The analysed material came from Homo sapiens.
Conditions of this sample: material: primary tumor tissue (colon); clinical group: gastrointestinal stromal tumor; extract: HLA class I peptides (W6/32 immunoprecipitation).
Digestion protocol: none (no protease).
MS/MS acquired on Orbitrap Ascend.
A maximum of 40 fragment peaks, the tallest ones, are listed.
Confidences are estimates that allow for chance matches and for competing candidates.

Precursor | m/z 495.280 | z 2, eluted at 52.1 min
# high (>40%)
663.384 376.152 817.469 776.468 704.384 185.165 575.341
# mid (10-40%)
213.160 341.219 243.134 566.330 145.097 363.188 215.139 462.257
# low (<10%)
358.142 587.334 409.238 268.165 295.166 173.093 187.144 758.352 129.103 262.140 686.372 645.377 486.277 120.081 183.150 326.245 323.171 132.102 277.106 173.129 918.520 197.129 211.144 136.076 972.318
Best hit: ATLEIVTDK (very strong, 99%)
Mods: none | Elemental formula: C43H76N10O16 | Monoisotopic mass: 988.5441 Da | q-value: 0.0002
Assignments:
- y1-H2O, 129.103
- a2, 145.097
- b2, 173.093
- y2, 262.140
- b3-H2O, 268.165
- y3, 363.188
- y7 2+, 409.238
- y4, 462.257
- precursor-H2O 2+, 486.277
- y5, 575.341
- y6-H2O, 686.372
- y6, 704.384
- y7, 817.469
- y8, 918.520